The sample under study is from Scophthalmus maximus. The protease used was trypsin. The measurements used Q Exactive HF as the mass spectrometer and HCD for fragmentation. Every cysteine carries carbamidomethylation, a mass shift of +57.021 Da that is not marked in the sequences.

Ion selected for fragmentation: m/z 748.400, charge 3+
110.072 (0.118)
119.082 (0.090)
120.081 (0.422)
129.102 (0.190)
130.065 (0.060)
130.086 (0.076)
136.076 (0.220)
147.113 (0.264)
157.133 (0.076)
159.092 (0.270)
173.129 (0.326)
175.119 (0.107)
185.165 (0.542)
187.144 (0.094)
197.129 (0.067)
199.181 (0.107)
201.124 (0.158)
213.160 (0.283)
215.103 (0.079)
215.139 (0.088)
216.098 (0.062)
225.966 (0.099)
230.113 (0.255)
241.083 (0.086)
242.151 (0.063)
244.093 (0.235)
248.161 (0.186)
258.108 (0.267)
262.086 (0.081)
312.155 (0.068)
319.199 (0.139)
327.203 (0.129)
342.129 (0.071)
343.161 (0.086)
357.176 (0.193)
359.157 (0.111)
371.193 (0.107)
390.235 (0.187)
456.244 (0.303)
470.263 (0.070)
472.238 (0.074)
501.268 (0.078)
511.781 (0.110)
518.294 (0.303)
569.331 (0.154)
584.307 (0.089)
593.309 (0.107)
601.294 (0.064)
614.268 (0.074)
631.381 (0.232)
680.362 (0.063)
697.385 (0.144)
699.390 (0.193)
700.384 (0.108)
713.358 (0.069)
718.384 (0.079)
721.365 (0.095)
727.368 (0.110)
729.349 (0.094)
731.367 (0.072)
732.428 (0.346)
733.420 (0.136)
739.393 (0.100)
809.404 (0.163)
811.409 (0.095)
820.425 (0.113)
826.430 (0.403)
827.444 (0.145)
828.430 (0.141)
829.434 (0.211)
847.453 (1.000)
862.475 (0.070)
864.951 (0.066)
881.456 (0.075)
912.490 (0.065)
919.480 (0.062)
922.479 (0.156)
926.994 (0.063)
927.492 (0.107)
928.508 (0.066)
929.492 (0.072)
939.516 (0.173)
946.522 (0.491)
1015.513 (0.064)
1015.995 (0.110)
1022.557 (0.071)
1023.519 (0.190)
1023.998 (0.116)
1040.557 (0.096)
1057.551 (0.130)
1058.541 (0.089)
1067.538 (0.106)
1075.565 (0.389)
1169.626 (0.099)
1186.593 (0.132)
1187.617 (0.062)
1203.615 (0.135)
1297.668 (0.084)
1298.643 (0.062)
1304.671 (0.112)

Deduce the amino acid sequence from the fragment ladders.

The precursor at m/z 748.400, charge 3+, has a neutral mass of 2242.178 Da.

Series: y; read from: C-terminus; start: water plus a proton (19.018):
y1 147.113: +128.095 = K
y2 248.161: +101.048 = T
y3 319.199: +71.038 = A
y4 390.235: +71.036 = A
y5 518.294: +128.059 = Q
y6 631.381: +113.087 = L/I
y7 732.428: +101.047 = T
y8 847.453: +115.025 = D
y9 946.522: +99.069 = V
y10 1075.565: +129.043 = E
y11 1203.615: +128.050 = Q
y12 1304.671: +101.056 = T
What remains between the final y ion and the whole peptide (MH+)? 938.51 = an unread stretch

Take a proton (1.007) as the start and read the b series from the N-terminus:
b2 213.160: +212.153 = possibly L/I + V (order not shown)
b3 327.203: +114.043 = N
b4 456.244: +129.041 = E
b5 569.331: +113.087 = L/I
b6 697.385: +128.054 = Q
b7 826.430: +129.045 = E
b8 939.516: +113.086 = L/I
b9 1040.557: +101.041 = T
b11 1297.668: +257.111 = possibly A + W, or E + Q (order not shown)

From these steps alone: [212.153]NELQELTQEVDTLQAATK. Any L could be I.

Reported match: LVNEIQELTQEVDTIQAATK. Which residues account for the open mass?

212.153 = LV (calculated 212.152)
Its calculated mass is 2242.169 Da, and the precursor gives 2242.178.

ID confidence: 0.99
Peak annotations: {"147.113": "y1+", "248.161": "y2+", "319.199": "y3+", "390.235": "y4+", "518.294": "y5+", "631.381": "y6+", "732.428": "y7+", "847.453": "y8+", "946.522": "y9+", "1075.565": "y10+", "1203.615": "y11+", "1304.671": "y12+", "213.160": "b2+", "327.203": "b3+", "456.244": "b4+", "569.331": "b5+", "697.385": "b6+", "826.430": "b7+", "939.516": "b8+", "1040.557": "b9+", "1297.668": "b11+", "129.102": "y1-H2O+", "130.086": "y1-NH3+", "501.268": "y5-NH3+", "829.434": "y8-H2O+", "928.508": "y9-H2O+", "929.492": "y9-NH3+", "1057.551": "y10-H2O+", "1058.541": "y10-NH3+", "1186.593": "y11-NH3+", "593.309": "y11-H2O++", "700.384": "y13-H2O++", "680.362": "b6-NH3+", "809.404": "b7-NH3+", "922.479": "b8-NH3+", "1022.557": "b9-H2O+", "185.165": "a2+", "187.144": "internal LT-CO", "197.129": "internal LT-H2O", "215.103": "internal VD", "215.139": "internal LT", "216.098": "internal NE-CO", "230.113": "internal TQ", "242.151": "internal IQ", "244.093": "internal NE", "258.108": "internal QE", "343.161": "internal VNE", "357.176": "internal NEI", "359.157": "internal TQE", "371.193": "internal EIQ", "472.238": "internal QELT"}